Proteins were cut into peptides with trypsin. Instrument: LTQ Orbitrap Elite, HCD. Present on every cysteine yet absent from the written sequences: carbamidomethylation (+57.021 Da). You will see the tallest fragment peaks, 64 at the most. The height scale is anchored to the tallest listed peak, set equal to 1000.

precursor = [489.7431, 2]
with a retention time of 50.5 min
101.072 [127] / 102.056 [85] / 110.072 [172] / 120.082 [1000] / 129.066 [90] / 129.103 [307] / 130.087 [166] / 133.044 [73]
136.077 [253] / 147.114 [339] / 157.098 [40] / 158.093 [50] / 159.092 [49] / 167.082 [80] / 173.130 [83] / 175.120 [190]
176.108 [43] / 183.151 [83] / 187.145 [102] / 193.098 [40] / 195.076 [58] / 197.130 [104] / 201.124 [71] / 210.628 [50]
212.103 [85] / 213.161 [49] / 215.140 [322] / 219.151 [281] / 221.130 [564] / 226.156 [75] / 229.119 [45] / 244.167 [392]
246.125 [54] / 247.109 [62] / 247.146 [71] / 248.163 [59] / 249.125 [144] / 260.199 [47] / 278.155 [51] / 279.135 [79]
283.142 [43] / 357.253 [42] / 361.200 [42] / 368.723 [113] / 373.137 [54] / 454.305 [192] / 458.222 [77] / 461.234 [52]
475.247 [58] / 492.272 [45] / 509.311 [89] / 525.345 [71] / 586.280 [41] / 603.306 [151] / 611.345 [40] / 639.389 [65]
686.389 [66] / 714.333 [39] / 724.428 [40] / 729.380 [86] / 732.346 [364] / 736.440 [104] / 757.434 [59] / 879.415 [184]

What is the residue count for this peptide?
It contains 7 residues.

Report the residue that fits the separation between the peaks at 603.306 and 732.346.
A gap of 129.040 fits glutamate (E), residue mass 129.043.

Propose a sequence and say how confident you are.
1. VFEQNWR	90%

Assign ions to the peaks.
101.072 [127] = imm(Q) / 102.056 [85] = imm(E) / 110.072 [172] = ? / 120.082 [1000] = imm(F) / 129.066 [90] = ? / 129.103 [307] = ? / 130.087 [166] = ? / 133.044 [73] = ?
136.077 [253] = ? / 147.114 [339] = ? / 157.098 [40] = ? / 158.093 [50] = y1-NH3 / 159.092 [49] = imm(W) / 167.082 [80] = ? / 173.130 [83] = ? / 175.120 [190] = y1
176.108 [43] = ? / 183.151 [83] = ? / 187.145 [102] = ? / 193.098 [40] = ? / 195.076 [58] = ? / 197.130 [104] = ? / 201.124 [71] = ? / 210.628 [50] = ?
212.103 [85] = ? / 213.161 [49] = ? / 215.140 [322] = ? / 219.151 [281] = a2 / 221.130 [564] = ? / 226.156 [75] = ? / 229.119 [45] = ? / 244.167 [392] = ?
246.125 [54] = ? / 247.109 [62] = ? / 247.146 [71] = b2 / 248.163 [59] = ? / 249.125 [144] = ? / 260.199 [47] = ? / 278.155 [51] = ? / 279.135 [79] = ?
283.142 [43] = ? / 357.253 [42] = ? / 361.200 [42] = y2 / 368.723 [113] = ? / 373.137 [54] = ? / 454.305 [192] = ? / 458.222 [77] = y3-NH3 / 461.234 [52] = ?
475.247 [58] = y3 / 492.272 [45] = ? / 509.311 [89] = ? / 525.345 [71] = ? / 586.280 [41] = y4-NH3 / 603.306 [151] = y4 / 611.345 [40] = ? / 639.389 [65] = ?
686.389 [66] = ? / 714.333 [39] = y5-H2O / 724.428 [40] = ? / 729.380 [86] = ? / 732.346 [364] = y5 / 736.440 [104] = ? / 757.434 [59] = ? / 879.415 [184] = y6